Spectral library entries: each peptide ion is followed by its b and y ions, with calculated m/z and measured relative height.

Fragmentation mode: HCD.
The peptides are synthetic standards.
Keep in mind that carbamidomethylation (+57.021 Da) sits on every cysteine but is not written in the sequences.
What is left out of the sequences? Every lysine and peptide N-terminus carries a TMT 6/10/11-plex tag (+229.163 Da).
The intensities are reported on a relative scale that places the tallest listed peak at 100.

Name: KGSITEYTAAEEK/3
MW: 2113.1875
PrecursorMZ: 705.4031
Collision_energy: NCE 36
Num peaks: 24
294.2177 3 b1²⁺
366.2444 21 b3²⁺
376.2757 36 y1
422.7865 15 b4²⁺
473.3103 26 b5²⁺
505.3183 28 y2
537.8316 100 b6²⁺
587.4281 5 b1
619.3633 41 b7²⁺
634.3609 28 y3
669.8871 36 b8²⁺
731.4816 8 b3
740.9242 10 b10²⁺
776.4351 33 y5
805.4455 8 b11²⁺
844.5657 3 b4
877.4828 26 y6
945.6133 3 b5
1040.5461 10 y7
1074.6559 10 b6
1169.5887 5 y8
1270.6365 8 y9
1409.8041 3 b9
1527.7739 3 y12

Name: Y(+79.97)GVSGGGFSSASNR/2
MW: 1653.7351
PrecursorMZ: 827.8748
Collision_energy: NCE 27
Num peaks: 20
175.1190 100 y1
289.1619 36 y2
376.1939 65 y3
447.2310 37 y4
473.1999 59 b1
530.2213 17 b2
534.2631 36 y5
621.2951 43 y6
629.2897 81 b3
716.3218 44 b4
768.3635 26 y7
773.3433 30 b5
830.3647 22 b6
882.4064 33 y9
887.3862 31 b7
939.4279 50 y10
1026.4600 55 y11
1034.4546 46 b8
1182.5498 29 y13
1480.6307 31 b13

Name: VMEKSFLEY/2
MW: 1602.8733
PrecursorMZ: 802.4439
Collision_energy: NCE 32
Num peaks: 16
182.0812 2 y1
311.1237 2 y2
329.2386 45 b1
460.2791 15 b2
473.7934 23 b4²⁺
517.3094 32 b5²⁺
589.3217 19 b3
590.8436 96 b6²⁺
647.3857 84 b7²⁺
711.9070 100 b8²⁺
946.5796 2 b4
1015.5662 9 y6
1033.6116 2 b5
1144.6088 6 y7
1180.6801 2 b6
1275.6493 5 y8

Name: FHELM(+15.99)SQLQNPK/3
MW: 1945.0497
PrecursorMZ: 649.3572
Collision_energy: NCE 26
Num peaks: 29
237.1679 10 y2²⁺
294.1894 4 y3²⁺
322.1737 4 b3²⁺
358.2186 4 y4²⁺
376.2757 14 y1
378.7157 8 b4²⁺
414.7607 2 y5²⁺
452.2334 31 b5²⁺
473.3285 100 y2
495.7495 12 b6²⁺
514.2975 5 b2
522.3060 1 y7²⁺
559.7787 64 b7²⁺
587.3714 47 y3
616.3207 44 b8²⁺
643.3401 13 b3
680.3500 32 b9²⁺
715.4300 34 y4
737.3715 25 b10²⁺
756.4242 10 b4
828.5141 16 y5
903.4596 10 b5
956.5726 2 y6
990.4916 4 b6
1043.6046 4 y7
1118.5502 7 b7
1231.6343 7 b8
1359.6929 2 b9
1473.7357 1 b10

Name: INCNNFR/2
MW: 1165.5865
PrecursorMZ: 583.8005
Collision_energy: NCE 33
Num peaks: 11
175.1190 100 y1
322.1874 14 y2
343.2543 67 b1
457.2972 40 b2
550.2732 11 y4
617.3278 22 b3
710.3039 16 y5
731.3708 32 b4
824.3468 83 y6
845.4137 80 b5
992.4821 36 b6

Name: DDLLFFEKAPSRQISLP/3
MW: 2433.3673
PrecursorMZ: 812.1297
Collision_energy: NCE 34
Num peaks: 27
116.0706 71 y1
229.1547 15 y2
345.1971 34 b1
460.2241 83 b2
573.3082 32 b3
663.4088 41 y10²⁺
686.3922 49 b4
727.9301 12 y11²⁺
733.9184 76 b8²⁺
769.4370 100 b9²⁺
800.4625 12 y7
801.4643 17 y12²⁺
833.4606 39 b5
861.4794 8 b11²⁺
874.9985 24 y13²⁺
897.5153 47 y8
931.5405 12 y14²⁺
939.5299 8 b12²⁺
968.5524 27 y9
980.5291 12 b6
988.0825 34 y15²⁺
1003.5592 10 b13²⁺
1045.5961 24 y16²⁺
1060.1012 14 b14²⁺
1103.6173 39 b15²⁺
1109.5717 17 b7
1160.1593 22 b16²⁺

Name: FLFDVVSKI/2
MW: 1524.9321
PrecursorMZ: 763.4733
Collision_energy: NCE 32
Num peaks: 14
377.2386 89 b1
489.3598 20 y2
490.3227 65 b2
576.3918 53 y3
637.3911 27 b3
675.4603 37 y4
697.9260 60 b8²⁺
752.4180 100 b4
774.5287 71 y5
851.4865 27 b5
889.5556 26 y6
950.5549 22 b6
1036.6240 31 y7
1149.7081 27 y8

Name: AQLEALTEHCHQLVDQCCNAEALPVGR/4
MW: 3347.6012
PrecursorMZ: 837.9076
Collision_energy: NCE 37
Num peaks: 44
175.1190 15 y1
214.6344 9 y4²⁺
232.1404 14 y2
271.1765 5 y5²⁺
301.2073 8 b1
331.2088 6 y3
428.2616 100 y4
429.2659 25 b2
507.2557 3 b11³⁺
541.3456 28 y5
542.3500 13 b3
549.9419 42 b12³⁺
587.6365 18 b13³⁺
611.8351 11 b9²⁺
612.3828 63 y6
620.6594 6 b14³⁺
659.0016 25 b15³⁺
671.3926 25 b4
691.8504 22 b10²⁺
701.6879 8 b16³⁺
741.4254 55 y7
742.4297 44 b5
755.0314 4 b17³⁺
760.3799 45 b11²⁺
812.4625 35 y8
824.4092 74 b12²⁺
846.3893 4 b19³⁺
855.5137 14 b6
870.0683 5 b20³⁺
880.9512 49 b13²⁺
926.5054 30 y9
930.4854 35 b14²⁺
956.5614 8 b7
987.9989 49 b15²⁺
1052.0282 18 b16²⁺
1085.6040 18 b8
1086.5360 26 y10
1132.0435 4 b17²⁺
1222.6630 6 b9
1246.5667 8 y11
1247.5547 5 y21²⁺
1382.6936 4 b10
1489.6522 5 y13
1519.7524 3 b11